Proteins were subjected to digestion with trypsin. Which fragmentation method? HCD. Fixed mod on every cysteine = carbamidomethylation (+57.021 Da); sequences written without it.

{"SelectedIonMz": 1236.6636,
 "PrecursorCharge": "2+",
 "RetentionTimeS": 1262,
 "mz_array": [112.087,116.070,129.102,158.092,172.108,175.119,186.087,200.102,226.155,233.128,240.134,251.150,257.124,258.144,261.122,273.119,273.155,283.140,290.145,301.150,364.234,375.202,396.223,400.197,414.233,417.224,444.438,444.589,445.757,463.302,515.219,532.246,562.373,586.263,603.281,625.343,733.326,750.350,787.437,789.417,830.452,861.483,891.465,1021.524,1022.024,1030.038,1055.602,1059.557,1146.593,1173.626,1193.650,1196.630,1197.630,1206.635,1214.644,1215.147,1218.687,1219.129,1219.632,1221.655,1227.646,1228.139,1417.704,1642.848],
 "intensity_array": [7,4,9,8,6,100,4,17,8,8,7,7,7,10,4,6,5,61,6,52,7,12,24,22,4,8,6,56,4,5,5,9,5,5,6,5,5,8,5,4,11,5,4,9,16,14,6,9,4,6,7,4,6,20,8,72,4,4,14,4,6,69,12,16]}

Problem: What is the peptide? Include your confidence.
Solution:
1. (carb)-GVTIPYRPKPSSSPVIFAGGQDR (99%)

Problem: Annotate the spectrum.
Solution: 112.087 immonium R-17, 158.092 y1-17, 172.108 a2, 175.119 y1, 186.087 int(GQ), 200.102 b2, 226.155 int(PK), 233.128 int(PY-28), 261.122 int(PY), 273.119 y2-17, 273.155 a3, 283.140 b3-18, 290.145 y2, 301.150 b3, 396.223 b4-18, 400.197 y3-18, 414.233 b4, 417.224 int(PYR), 515.219 y5-17, 532.246 y5, 586.263 y6-17, 603.281 y6, 733.326 y7-17, 750.350 y7, 830.452 b7, 891.465 y17-17^2, 1021.524 y19-17^2, 1022.024 y19-17^2 iso1, 1030.038 y19^2, 1055.602 b9, 1059.557 y10, 1146.593 y11, 1227.646 precursor-18^2, 1228.139 precursor-17^2, 1417.704 y14, 1642.848 y16

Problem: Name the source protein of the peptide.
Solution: Poly(rC)-binding protein 2 (PCBP2, Q15366), residues 177 to 199.